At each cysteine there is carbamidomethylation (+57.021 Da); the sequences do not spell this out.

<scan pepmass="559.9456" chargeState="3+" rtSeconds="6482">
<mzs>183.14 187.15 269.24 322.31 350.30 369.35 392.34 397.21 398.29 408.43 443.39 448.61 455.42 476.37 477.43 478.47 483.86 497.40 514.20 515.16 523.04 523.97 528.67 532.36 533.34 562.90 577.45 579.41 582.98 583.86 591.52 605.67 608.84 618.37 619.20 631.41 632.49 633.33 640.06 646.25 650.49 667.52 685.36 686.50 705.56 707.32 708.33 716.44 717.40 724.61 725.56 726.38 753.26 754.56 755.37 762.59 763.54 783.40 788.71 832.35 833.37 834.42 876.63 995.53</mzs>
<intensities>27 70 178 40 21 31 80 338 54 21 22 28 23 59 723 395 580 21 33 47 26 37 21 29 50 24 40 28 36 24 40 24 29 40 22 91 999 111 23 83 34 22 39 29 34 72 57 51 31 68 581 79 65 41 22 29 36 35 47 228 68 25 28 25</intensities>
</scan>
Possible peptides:
1. EVWYFGLHYVDNK[+8.0142] (very high)
Chemical formula: C75[13C]6H108N16[15N]2O21
Monoisotopic mass: 1676.8078 Da
Bonds covered: 6 of 12
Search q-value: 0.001
Taxon: Homo sapiens
Measured neutral mass: 1676.815 Da
Order not shown by the fragments: E1-V2, Y4-F5, G6-L7, Y9-D11, N12-K13
Fragment annotation: 269.24: y2; 646.25: y5; 783.40: y6; 477.43: y8(2+); 632.49: y10(2+); 725.56: y11(2+); 483.86: y11(3+); 397.21: b3-H2O; 707.32: b5-H2O; 398.29: b3-H2O iso1

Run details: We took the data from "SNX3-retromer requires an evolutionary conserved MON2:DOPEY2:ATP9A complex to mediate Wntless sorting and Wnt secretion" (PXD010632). This sample is of Homo sapiens origin. The sample: strain: RPE-1; material: cell lysate; extract: GFP nanotrap immunoprecipitation; silac channels: GFP (light), GFP-SNX3 (medium), GFP-SNX12 (heavy). Digestion of the proteins employed trypsin. The instrument in this experiment was LTQ Orbitrap Velos; ions were fragmented by CID. Fragments were measured at unit resolution, so match them within 0.5 m/z.